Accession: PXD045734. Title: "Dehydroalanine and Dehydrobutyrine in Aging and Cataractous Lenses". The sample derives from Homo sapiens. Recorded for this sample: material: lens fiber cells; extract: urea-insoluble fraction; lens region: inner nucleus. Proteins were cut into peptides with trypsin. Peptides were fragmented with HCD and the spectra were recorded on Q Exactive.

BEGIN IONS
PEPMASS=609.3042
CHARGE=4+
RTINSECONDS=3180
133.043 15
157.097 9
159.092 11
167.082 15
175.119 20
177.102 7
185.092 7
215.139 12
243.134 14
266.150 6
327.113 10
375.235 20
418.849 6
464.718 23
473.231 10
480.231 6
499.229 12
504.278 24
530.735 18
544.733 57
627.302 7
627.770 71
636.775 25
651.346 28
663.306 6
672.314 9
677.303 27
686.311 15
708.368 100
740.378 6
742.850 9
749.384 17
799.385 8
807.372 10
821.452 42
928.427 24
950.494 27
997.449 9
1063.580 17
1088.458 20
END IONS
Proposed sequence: RH[+57.0215]EFTAEC[+57.0215]PSVLELGFETVR
How sure: 45%
Other possibilities: [+57.0215]-RHEFTAEC[+57.0215]PSVLELGFETVR, probability 15%; RHE[+57.0215]FTAEC[+57.0215]PSVLELGFETVR, probability 15%
The site of the modification is ambiguous.
Marked peaks (best match): 175.119 is y1, 375.235 is y3, 504.278 is y4, 651.346 is y5, 708.368 is y6, 821.452 is y7, 950.494 is y8, 1063.580 is y9, 480.231 is b3, 627.302 is b4, 799.385 is b6, 928.427 is b7, 464.718 is b7++, 1088.458 is b8, 544.733 is b8++, 636.775 is b10++, 686.311 is b11++, 742.850 is b12++, 807.372 is b13++, 627.770 is b10-H2O++, 677.303 is b11-H2O++, 157.097 is int. PS-CO, 167.082 is int. PS-H2O, 185.092 is int. PS, 215.139 is int. LE-CO, 243.134 is int. LE, 133.043 is immonium C(cam)